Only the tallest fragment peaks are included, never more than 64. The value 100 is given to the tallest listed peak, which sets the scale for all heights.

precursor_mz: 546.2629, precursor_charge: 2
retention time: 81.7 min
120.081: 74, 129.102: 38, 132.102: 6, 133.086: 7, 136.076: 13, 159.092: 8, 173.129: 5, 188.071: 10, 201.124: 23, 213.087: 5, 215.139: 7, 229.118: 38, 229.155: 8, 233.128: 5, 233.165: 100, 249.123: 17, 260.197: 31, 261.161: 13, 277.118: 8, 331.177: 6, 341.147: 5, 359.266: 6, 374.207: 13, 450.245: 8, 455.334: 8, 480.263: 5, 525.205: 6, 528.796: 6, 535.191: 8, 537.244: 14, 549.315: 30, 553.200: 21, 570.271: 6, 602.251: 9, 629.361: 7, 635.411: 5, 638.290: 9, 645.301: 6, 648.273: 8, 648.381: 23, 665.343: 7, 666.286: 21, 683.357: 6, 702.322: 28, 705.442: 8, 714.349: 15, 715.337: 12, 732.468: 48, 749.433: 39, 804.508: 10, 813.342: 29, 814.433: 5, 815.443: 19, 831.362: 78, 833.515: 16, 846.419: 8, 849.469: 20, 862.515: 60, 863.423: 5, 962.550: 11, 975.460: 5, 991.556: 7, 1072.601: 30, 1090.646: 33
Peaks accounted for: Imm-F at 120.081; a2 at 233.165; b2 at 261.161; y5-H2O at 570.271; y6 at 645.301; y7 at 702.322; y8 at 831.362
Leading candidate: FIEGGDGHLF
How sure: very likely, 90%
Modified residues: none
Precursor error: +2.6 ppm
Backbone bonds with an ion: 3 of 9
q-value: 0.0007
Protein: Periostin (POSTN, Q15063)
Position in protein: 790-799
Species: Homo sapiens
Residues the ladder does not order: F1-I2, G5-F10

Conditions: This sample is of Homo sapiens origin. Experimental condition: material: primary tumor tissue (colon); clinical group: colorectal adenocarcinoma; extract: HLA class I peptides (W6/32 immunoprecipitation). No enzymatic digestion preceded the measurement of these peptides. Instrument: Orbitrap Ascend.